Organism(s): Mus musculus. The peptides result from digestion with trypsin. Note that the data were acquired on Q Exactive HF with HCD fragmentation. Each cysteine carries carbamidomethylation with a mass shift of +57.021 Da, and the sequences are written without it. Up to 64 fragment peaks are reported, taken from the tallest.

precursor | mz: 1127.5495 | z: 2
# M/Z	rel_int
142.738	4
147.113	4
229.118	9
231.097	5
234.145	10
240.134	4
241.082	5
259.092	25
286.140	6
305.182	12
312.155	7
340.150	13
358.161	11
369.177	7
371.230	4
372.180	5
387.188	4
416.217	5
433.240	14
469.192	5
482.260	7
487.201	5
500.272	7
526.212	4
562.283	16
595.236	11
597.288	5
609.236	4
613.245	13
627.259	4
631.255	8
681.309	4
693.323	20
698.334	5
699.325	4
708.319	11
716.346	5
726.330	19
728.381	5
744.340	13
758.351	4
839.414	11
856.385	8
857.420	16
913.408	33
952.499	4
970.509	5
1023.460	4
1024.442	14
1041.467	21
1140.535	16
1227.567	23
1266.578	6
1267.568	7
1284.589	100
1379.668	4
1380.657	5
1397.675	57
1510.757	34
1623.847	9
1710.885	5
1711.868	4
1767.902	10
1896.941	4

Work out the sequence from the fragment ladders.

The 2+ precursor at m/z 1127.5495 corresponds to a neutral mass of 2253.084 Da.

y series, read from the C-terminus, starting from water plus a proton (19.018):
y1 147.113: +128.095 = K
y2 234.145: +87.032 = S
y3 305.182: +71.037 = A
y4 433.240: +128.058 = Q
y5 562.283: +129.043 = E
y6 693.323: +131.040 = M
y7 856.385: +163.062 = Y
y8 913.408: +57.023 = G
y9 1041.467: +128.059 = Q
y10 1140.535: +99.068 = V
y11 1227.567: +87.032 = S
y12 1284.589: +57.022 = G
y13 1397.675: +113.086 = L/I
y14 1510.757: +113.082 = L/I
y15 1623.847: +113.090 = L/I
y16 1710.885: +87.038 = S
y17 1767.902: +57.017 = G
y18 1896.941: +129.039 = E
The last y ion falls 357.15 short of MH+, which corresponds to unidentified residues

b series, N-terminal end first, starting from the mass of a proton (1.007):
b2 259.092: +258.085 = perhaps E + E
b3 358.161: +99.069 = V
b4 487.201: +129.040 = E
b6 631.255: +144.054 = possibly G + S
b7 744.340: +113.085 = L/I
b8 857.420: +113.080 = L/I
b9 970.509: +113.089 = L/I

Together the steps give [258.085]VEGSLLLGSVQGYMEQASK, with each open stretch written as its mass. Leu and Ile weigh the same, so both are written L.

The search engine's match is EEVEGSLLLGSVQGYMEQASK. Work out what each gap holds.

Gap 258.085 -> EE (258.085)
Peptide mass: 2253.083 Da (calculated).

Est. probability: 99%
Peak annotations: 147.11 = y1, 229.12 = internal EV, 231.10 = a2, 234.15 = y2, 241.08 = b2-H2O, 259.09 = b2, 286.14 = internal VEG, 305.18 = y3, 340.15 = b3-H2O, 358.16 = b3, 371.23 = internal GSLL, 387.19 = internal EGSL, 416.22 = y4-NH3, 433.24 = y4, 469.19 = b4-H2O, 487.20 = b4, 526.21 = b5-H2O, 562.28 = y5, 613.25 = b6-H2O, 631.26 = b6, 693.32 = y6, 716.35 = a7, 726.33 = b7-H2O, 744.34 = b7, 839.41 = b8-H2O, 856.39 = y7, 857.42 = b8, 913.41 = y8, 952.50 = b9-H2O, 970.51 = b9, 1023.46 = y9-H2O, 1024.44 = y9-NH3, 1041.47 = y9, 1140.54 = y10, 1227.57 = y11, 1266.58 = y12-H2O, 1267.57 = y12-NH3, 1284.59 = y12, 1379.67 = y13-H2O, 1380.66 = y13-NH3, 1397.68 = y13, 1510.76 = y14, 1623.85 = y15, 1710.89 = y16, 1767.90 = y17, 1896.94 = y18